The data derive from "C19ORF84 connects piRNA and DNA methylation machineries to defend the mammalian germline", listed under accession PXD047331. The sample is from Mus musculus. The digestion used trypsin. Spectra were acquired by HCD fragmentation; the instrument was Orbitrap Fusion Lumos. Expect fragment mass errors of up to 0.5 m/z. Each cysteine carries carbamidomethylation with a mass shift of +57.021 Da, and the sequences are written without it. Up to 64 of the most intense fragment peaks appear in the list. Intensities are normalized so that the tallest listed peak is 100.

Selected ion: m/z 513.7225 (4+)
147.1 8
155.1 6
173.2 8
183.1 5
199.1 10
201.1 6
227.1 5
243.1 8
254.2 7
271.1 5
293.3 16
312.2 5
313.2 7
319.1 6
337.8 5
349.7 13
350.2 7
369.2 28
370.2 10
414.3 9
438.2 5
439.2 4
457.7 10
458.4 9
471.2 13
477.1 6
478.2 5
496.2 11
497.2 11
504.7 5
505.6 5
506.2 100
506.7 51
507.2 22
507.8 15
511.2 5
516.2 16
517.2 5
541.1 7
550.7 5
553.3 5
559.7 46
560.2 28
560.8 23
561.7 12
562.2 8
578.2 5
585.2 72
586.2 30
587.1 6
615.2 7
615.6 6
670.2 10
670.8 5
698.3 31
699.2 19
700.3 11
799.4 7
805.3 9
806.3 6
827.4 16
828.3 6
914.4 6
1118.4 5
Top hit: (pyro)-QDWDGELYENGSFYFAK, very likely
Mods: cyclisation to pyroglutamate on the N-terminus | Calculated mass: 2050.8585 Da | Error: +1.2 ppm | Matched intensity: 27% | Backbone bonds with an ion: 7 of 16 | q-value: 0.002 | From protein: N-acylneuraminate cytidylyltransferase (Cmas, Q99KK2) | Taxon: Mus musculus | Precursor neutral mass: 2050.861 Da
Ion assignments: 147.1 y1 | 183.1 y3^2 | 670.2 y11^2 | 227.1 b2 | 585.2 b5 | 293.3 b5^2 | 827.4 b7 | 414.3 b7^2 | 560.2 b9^2 | 201.1 y2-17 | 458.4 y8-18^2 | 199.1 a2 | 586.2 b5 isotope | 828.3 b7 isotope